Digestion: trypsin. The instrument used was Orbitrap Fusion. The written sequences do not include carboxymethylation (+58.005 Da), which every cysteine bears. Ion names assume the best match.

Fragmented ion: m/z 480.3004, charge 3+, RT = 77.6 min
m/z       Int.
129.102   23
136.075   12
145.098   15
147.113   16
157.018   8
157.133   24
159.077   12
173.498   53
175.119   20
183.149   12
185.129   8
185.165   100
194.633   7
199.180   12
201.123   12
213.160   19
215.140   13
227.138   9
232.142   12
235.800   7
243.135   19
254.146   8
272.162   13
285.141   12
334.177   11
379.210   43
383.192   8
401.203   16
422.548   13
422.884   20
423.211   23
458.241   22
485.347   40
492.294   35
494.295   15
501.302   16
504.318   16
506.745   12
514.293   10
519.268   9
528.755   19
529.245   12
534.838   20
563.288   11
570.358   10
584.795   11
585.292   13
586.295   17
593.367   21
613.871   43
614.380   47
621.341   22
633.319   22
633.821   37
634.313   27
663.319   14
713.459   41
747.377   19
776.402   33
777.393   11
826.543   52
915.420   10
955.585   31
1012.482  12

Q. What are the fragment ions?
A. 147.113: y1 +K; 485.347: y4 +PIK; 713.459: y6 +VE; 826.543: y7 +L; 955.585: y8 +E; 534.838: y9++ +L; 570.358: y10++ +A; 613.871: y11++ +S; 213.160: b2 +VI; 129.102: y1-H2O; 185.165: a2; 272.162: int ISA; 401.203: int SALE

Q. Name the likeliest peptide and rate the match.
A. VISALELVEPIKK
Confidence in the match: almost certain
Further peaks fit a co-eluting peptide: KTVTAMDVVYALK, charge 3, m/z 480.27; its peaks: 494.295: y4; 501.302: b5; 593.367: y5; 747.377: b7